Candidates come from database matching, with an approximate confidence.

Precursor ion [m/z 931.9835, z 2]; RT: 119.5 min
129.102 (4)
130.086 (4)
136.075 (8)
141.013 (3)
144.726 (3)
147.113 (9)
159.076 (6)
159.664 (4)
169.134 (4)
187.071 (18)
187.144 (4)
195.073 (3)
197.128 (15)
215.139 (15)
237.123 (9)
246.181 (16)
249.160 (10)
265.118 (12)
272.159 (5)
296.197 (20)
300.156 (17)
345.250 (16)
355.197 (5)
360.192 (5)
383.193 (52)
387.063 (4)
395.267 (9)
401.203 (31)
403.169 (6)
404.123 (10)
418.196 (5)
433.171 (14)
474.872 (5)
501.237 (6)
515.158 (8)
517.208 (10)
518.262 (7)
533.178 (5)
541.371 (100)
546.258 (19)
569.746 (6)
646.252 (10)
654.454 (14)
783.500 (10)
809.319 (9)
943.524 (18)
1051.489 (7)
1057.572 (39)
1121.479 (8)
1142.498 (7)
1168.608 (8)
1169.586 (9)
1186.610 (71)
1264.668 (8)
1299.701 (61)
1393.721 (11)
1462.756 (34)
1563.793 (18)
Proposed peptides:
- DALTYIENC(cam)ELPVVVK	almost certain
Molecular formula: C83H135N19O27S; Mass error: +1.6 ppm; Protein: Phosphoribosylamine--glycine ligase (purD, P65895); Order not shown by the fragments: D1-A2, P12-V13
Peak assignments:
129.102 (4) = y(1)-H2O
130.086 (4) = y(1)-NH3
136.075 (8) = imm. Y
141.013 (3) = ?
144.726 (3) = ?
147.113 (9) = y(1)
159.076 (6) = a(2)
159.664 (4) = ?
169.134 (4) = internal PV-CO
187.071 (18) = b(2)
187.144 (4) = internal LT-CO
195.073 (3) = ?
197.128 (15) = internal PV
215.139 (15) = internal LT
237.123 (9) = internal TY-CO
246.181 (16) = y(2)
249.160 (10) = ?
265.118 (12) = internal TY
272.159 (5) = a(3)
296.197 (20) = internal PVV
300.156 (17) = b(3)
345.250 (16) = y(3)
355.197 (5) = ?
360.192 (5) = ?
383.193 (52) = b(4)-H2O
387.063 (4) = ?
395.267 (9) = internal PVVV
401.203 (31) = b(4)
403.169 (6) = ?
404.123 (10) = internal ENC(cam)
418.196 (5) = ?
433.171 (14) = ?
474.872 (5) = ?
501.237 (6) = ?
515.158 (8) = ?
517.208 (10) = internal IENC(cam)
518.262 (7) = ?
533.178 (5) = ?
541.371 (100) = y(5)
546.258 (19) = b(5)-H2O
569.746 (6) = ?
646.252 (10) = ?
654.454 (14) = y(6)
783.500 (10) = y(7)
809.319 (9) = ?
943.524 (18) = y(8)
1051.489 (7) = ?
1057.572 (39) = y(9)
1121.479 (8) = ?
1142.498 (7) = ?
1168.608 (8) = y(10)-H2O
1169.586 (9) = y(10)-NH3
1186.610 (71) = y(10)
1264.668 (8) = ?
1299.701 (61) = y(11)
1393.721 (11) = ?
1462.756 (34) = y(12)
1563.793 (18) = y(13)

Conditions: This one is from Staphylococcus aureus. 100 µg protein reduced (DTT), alkylated (iodoacetamide), trypsin digested, C18 cleaned; 500 ng on 50 cm PepMap C18 nanoLC, 155 min gradient; Orbitrap Fusion Lumos DDA, HCD, MS1 120k, MS2 30k. The protease here was trypsin. Source instrument: Orbitrap Fusion Lumos.